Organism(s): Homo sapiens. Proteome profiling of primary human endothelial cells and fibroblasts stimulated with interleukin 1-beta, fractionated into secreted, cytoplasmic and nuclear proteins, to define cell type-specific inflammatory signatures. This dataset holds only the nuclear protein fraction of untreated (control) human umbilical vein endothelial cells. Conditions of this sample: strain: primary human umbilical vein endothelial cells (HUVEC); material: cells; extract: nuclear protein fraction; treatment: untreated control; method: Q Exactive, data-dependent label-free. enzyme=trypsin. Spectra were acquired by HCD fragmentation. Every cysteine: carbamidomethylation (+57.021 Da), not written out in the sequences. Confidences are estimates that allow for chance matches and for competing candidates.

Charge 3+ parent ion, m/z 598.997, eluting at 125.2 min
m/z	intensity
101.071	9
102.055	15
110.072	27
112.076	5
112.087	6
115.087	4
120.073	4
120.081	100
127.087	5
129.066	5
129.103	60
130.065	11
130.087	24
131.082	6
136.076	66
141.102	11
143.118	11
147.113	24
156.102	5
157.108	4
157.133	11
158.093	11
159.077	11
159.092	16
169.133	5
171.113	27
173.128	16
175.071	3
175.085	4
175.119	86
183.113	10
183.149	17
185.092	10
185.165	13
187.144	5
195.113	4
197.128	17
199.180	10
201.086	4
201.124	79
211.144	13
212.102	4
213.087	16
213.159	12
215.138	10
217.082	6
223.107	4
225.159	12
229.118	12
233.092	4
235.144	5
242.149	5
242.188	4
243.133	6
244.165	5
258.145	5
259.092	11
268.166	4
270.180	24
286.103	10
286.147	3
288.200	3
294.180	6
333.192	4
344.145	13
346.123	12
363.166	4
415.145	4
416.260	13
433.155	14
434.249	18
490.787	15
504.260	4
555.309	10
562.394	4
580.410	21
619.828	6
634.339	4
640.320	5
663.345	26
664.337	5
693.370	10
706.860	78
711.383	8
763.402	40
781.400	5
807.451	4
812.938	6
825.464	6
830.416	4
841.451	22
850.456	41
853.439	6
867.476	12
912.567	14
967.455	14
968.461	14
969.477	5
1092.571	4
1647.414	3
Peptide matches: {"LGVISSEELPLYYRR": "99%"}
Monoisotopic mass: 1793.9676 Da; Intensity explained: 40%; Backbone bonds with an ion: 10 of 14; Source protein: Tetratricopeptide repeat protein 14 (TTC14, Q96N46); Residues: 221-235; Taxon: Homo sapiens; Measured neutral mass: 1793.969 Da; Order taken from the database: P10-R14
Marked peaks: 175.119 (y1+), 867.476 (y6+), 434.249 (y6++), 490.787 (y7++), 555.309 (y8++), 619.828 (y9++), 663.345 (y10++), 706.860 (y11++), 763.402 (y12++), 812.938 (y13++), 841.451 (y14++), 171.113 (b2+), 270.180 (b3+), 157.108 (y1-H2O+), 158.093 (y1-NH3+), 640.320 (y4-NH3+), 850.456 (y6-NH3+), 143.118 (a2+), 242.188 (a3+), 346.123 (int. SEE), 433.155 (int. SSEE), 693.370 (int. PLYYR), 102.055 (imm E), 112.087 (imm R-NH3), 136.076 (imm Y)